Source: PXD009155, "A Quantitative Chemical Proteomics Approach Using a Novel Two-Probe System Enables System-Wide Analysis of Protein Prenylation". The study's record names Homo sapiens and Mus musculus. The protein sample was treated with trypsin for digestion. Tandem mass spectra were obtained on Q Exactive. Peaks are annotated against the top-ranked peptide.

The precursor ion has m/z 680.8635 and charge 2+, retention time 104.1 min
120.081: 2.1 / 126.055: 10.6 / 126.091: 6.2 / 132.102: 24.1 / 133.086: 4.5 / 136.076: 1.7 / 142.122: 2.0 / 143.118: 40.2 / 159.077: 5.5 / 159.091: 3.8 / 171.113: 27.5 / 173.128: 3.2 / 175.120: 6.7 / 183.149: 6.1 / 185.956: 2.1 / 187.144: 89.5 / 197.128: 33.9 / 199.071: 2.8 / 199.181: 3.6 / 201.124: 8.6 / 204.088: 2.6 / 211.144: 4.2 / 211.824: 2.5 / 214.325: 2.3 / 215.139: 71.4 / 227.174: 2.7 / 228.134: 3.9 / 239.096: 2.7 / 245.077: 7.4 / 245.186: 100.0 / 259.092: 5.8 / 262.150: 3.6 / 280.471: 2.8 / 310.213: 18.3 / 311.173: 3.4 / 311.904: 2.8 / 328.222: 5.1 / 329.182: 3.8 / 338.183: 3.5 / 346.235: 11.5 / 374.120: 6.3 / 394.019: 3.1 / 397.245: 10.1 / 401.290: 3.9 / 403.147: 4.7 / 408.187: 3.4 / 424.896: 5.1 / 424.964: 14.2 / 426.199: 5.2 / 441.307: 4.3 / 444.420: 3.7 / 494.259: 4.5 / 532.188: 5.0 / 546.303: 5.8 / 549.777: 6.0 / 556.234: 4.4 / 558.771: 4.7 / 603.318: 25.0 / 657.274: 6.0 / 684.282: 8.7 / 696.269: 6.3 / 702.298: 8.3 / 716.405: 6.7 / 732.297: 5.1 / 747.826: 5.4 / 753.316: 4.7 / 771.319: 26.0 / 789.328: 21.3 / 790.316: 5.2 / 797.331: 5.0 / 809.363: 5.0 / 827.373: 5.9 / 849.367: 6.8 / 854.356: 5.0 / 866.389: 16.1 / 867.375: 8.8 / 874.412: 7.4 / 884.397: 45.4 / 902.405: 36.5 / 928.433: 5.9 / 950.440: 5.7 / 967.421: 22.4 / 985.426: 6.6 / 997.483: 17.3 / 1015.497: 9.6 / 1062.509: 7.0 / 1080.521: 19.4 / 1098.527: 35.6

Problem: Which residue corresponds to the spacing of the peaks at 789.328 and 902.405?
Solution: The gap is 113.077, which matches leucine or isoleucine (L/I), residue mass 113.084.

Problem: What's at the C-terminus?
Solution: Leucine or isoleucine, symbol L/I.

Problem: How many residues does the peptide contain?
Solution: 13 amino acid residues.

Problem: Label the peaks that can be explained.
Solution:
132.10 y1
245.19 y2
346.24 y3
171.11 b2
228.13 b3
329.18 b4
702.30 b7
789.33 b8
902.41 b9
1015.50 b10
227.17 y2-18
328.22 y3-18
441.31 y4-18
311.17 b4-18
426.20 b5-18
684.28 b7-18
771.32 b8-18
884.40 b9-18
997.48 b10-18
1098.53 b11-18
143.12 a2
874.41 a9
159.08 internal-GT
173.13 internal-SI-28
187.14 internal-LT-28
197.13 internal-LT-18
201.12 internal-SI
215.14 internal-LT
245.08 internal-DE
259.09 internal-EE
374.12 internal-DEE
403.15 internal-GTDE

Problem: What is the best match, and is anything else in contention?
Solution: GLGTDEESILTLL (secure)

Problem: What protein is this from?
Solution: Annexin A5 (ANXA5, P08758, Homo sapiens), residues 30 to 42.

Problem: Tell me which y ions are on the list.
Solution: y1, y2 and y3.

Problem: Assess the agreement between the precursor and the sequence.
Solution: A theoretical m/z of 680.8639 puts the error at -0.6 ppm.